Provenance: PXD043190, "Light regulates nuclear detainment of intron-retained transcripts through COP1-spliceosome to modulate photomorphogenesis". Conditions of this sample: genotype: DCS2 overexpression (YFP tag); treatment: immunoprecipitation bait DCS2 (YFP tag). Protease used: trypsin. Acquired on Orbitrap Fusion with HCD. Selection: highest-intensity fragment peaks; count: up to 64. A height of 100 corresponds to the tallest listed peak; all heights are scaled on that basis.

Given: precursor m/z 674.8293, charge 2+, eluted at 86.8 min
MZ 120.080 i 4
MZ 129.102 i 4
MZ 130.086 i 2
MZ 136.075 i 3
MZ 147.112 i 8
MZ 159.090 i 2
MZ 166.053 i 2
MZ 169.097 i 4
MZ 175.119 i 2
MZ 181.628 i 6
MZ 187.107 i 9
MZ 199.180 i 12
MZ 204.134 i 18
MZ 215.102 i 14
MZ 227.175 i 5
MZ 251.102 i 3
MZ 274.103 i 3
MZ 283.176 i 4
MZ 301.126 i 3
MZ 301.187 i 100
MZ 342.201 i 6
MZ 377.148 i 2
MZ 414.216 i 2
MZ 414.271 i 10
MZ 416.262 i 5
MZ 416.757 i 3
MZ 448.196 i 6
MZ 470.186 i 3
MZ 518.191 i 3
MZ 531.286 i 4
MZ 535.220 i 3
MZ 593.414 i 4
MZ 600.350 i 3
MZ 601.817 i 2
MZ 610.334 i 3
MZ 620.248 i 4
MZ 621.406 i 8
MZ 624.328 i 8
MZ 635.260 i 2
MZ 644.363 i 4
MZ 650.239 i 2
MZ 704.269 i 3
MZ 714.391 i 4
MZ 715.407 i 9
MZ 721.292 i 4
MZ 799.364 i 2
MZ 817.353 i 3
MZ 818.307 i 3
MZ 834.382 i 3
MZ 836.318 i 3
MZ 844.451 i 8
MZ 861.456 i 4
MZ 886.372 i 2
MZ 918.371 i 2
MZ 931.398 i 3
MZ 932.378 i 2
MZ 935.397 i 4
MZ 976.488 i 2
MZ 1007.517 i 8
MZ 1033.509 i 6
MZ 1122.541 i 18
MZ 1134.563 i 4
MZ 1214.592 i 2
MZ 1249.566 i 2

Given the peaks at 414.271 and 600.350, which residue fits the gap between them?
Delta = 186.079; match: tryptophan (W) (residue mass 186.079).

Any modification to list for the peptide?
No, none.

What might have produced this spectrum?
VDTGDFNWIPGK
Match confidence: confident, 99%
Runners-up: none close

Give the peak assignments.
120.080 = Imm-F | 129.102 = y1-H2O | 130.086 = y1-NH3 | 147.112 = y1 | 159.090 = Imm-W | 187.107 = a2 | 204.134 = y2 | 215.102 = b2 | 274.103 = DTG internal | 283.176 = y3-H2O | 301.126 = NW internal | 301.187 = y3 | 377.148 = DFN internal | 414.216 = NWI internal | 414.271 = y4 | 448.196 = FNW internal | 470.186 = b5-H2O | 600.350 = y5 | 635.260 = b6 | 714.391 = y6 | 861.456 = y7 | 935.397 = b8 | 976.488 = y8 | 1033.509 = y9 | 1134.563 = y10

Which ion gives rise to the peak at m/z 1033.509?
The ion at m/z 1033.509 is y9, corresponding to the last 9 residues (GDFNWIPGK), charge 1+.

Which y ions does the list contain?
y1, y2, y3, y4, y5, y6, y7, y8, y9 and y10.

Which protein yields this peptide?
Sister chromatid cohesion protein PDS5 homolog A (PDS5A, B6EUB3), residues 423 to 434 (other genes whose proteins hold it: 4).